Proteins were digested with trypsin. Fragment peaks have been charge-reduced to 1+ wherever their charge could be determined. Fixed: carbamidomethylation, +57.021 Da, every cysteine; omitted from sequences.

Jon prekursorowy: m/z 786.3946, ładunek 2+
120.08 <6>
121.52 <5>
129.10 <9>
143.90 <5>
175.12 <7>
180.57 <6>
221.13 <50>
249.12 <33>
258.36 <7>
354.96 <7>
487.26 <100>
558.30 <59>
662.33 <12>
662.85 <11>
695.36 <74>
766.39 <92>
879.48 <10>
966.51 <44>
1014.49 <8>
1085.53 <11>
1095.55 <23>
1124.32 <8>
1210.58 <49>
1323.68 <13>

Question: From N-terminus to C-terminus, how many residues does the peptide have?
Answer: Number of residues: 15.

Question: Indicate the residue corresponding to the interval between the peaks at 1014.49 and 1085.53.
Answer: Observed 71.04, residue mass 71.04, matched to alanine (A).

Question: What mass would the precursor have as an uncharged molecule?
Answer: 1570.775 Da. Working: subtract the proton mass 1.00728 from the m/z, then multiply by 2.

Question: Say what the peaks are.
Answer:
- 120.08: imm. F
- 175.12: y1
- 221.13: a2
- 249.12: b2
- 487.26: y5
- 558.30: y6
- 662.33: y13++
- 695.36: y7
- 766.39: y8
- 879.48: y9
- 966.51: y10
- 1014.49: b9
- 1085.53: b10
- 1095.55: y11
- 1210.58: y12
- 1323.68: y13

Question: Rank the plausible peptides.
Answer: {"TFLDESIAHAPGASR": "99%"}

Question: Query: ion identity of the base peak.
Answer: m/z 487.26 corresponds to y5, i.e. the last 5 residues (PGASR), charge 1+.